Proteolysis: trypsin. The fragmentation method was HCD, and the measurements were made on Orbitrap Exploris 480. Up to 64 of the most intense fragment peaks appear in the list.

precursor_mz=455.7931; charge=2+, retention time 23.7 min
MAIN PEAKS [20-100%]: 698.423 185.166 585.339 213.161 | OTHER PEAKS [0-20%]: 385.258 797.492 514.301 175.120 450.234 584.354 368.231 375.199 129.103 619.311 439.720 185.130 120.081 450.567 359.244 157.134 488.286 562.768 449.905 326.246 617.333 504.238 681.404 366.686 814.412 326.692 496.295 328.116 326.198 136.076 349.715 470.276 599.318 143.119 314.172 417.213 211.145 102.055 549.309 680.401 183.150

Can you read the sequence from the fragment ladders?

The precursor is at m/z 455.7931, its charge is 2+, and its neutral mass is 909.572 Da.

y series, C-terminal end first, starting from the mass of water plus a proton (19.018):
y1 175.120: +156.102 = R
y3 385.258: +210.138 = possibly L/I + P
y4 514.301: +129.043 = E
y5 585.339: +71.038 = A
y6 698.423: +113.084 = L/I
y7 797.492: +99.069 = V
Last y ion to MH+: 113.09 = L/I

The b series is read from the N-terminus and starts from a proton (1.007):
b2 213.161: +212.154 = possibly L/I + V
b3 326.246: +113.085 = L/I

Together the steps give LVLAE<210.138>R, with each open stretch written as its mass. Any L could be I.

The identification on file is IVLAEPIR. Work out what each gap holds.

PI weighs 210.137, for the gap of 210.138.
Whole peptide: calculated 909.565 Da, measured 909.572.

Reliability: 99%
Assignments:
102.055  immonium E
157.134  int(LA-CO)
175.120  y1
183.150  int(PI-CO)
185.130  int(LA)
185.166  a2
211.145  int(PI)
213.161  b2
314.172  int(LAE)
326.246  b3
349.715  y6^2+
368.231  y3-NH3
385.258  y3
496.295  y4-H2O
514.301  y4
585.339  y5
698.423  y6
797.492  y7